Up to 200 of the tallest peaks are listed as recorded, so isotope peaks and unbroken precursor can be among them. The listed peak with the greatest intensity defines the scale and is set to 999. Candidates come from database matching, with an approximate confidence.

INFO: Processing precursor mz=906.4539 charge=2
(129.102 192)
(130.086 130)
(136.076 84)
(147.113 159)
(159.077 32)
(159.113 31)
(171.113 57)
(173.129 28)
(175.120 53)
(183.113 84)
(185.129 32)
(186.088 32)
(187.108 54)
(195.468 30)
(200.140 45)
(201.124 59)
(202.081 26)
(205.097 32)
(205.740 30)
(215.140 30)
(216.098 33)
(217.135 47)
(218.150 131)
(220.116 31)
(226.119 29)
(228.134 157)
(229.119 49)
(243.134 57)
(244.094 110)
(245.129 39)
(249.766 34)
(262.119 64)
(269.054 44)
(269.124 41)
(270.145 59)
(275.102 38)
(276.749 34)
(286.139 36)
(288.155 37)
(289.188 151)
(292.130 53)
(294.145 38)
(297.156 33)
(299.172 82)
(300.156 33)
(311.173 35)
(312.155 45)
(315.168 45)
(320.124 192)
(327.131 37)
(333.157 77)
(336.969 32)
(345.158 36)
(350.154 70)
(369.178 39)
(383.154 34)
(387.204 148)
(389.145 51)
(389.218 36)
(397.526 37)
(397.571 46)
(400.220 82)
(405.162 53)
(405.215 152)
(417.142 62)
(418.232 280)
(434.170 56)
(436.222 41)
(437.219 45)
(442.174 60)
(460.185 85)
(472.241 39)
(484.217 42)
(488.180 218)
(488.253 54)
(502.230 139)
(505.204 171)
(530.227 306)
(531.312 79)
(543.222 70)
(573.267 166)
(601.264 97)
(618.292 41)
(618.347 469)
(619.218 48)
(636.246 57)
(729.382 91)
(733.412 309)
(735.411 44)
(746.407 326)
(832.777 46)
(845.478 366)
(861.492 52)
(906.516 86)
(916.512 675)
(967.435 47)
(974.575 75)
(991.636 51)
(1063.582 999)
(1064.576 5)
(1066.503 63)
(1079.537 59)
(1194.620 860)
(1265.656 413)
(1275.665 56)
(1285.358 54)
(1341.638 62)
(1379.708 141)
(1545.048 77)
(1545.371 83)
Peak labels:
m/z 147.113: y1+ +K
m/z 218.150: y2+ +A
m/z 289.188: y3+ +A
m/z 418.232: y4+ +E
m/z 531.312: y5+ +I
m/z 618.347: y6+ +S
m/z 746.407: y7+ +Q
m/z 845.478: y8+ +V
m/z 916.512: y9+ +A
m/z 1063.582: y10+ +F
m/z 1194.620: y11+ +M
m/z 1265.656: y12+ +A
m/z 1379.708: y13+ +N
m/z 229.119: b2+ +LN[+0.9840]
m/z 286.139: b3+ +G
m/z 618.292: b6+ +FNA
m/z 967.435: b9+ +MFA
m/z 1066.503: b10+ +V
m/z 129.102: y1-H2O+
m/z 130.086: y1-NH3+
m/z 200.140: y2-H2O+
m/z 400.220: y4-H2O+
m/z 729.382: y7-NH3+
m/z 530.227: b5-NH3+
m/z 601.264: b6-NH3+
m/z 201.124: a2+
m/z 171.113: int AV
m/z 186.088: int NA
m/z 205.097: int GF
m/z 215.140: int IE-CO
m/z 216.098: int QS
m/z 228.134: int VQ
m/z 243.134: int IE
m/z 262.119: int FN
m/z 297.156: int VQS-H2O
m/z 299.172: int AVQ
m/z 315.168: int VQS
m/z 320.124: int N[+0.9840]GF
m/z 333.157: int FNA
m/z 350.154: int AMF
m/z 434.170: int N[+0.9840]GFN
m/z 1064.576: y10+ isotope
Peptide: LN[+0.9840]GFNAMFAVQSIEAAK (prob. 0.95)
Formula: C81H126N20O25S
Theoretical neutral mass: 1810.8924 Da
Precursor error: +0.5 ppm
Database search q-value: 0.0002
Measured neutral mass: 1810.893 Da

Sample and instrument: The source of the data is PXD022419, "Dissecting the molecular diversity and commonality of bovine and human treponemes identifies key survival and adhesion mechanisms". Conditions of this sample: organism: Treponema phagedenis; material: cell pellet. The proteins underwent trypsin digestion. Spectra were acquired on Q Exactive.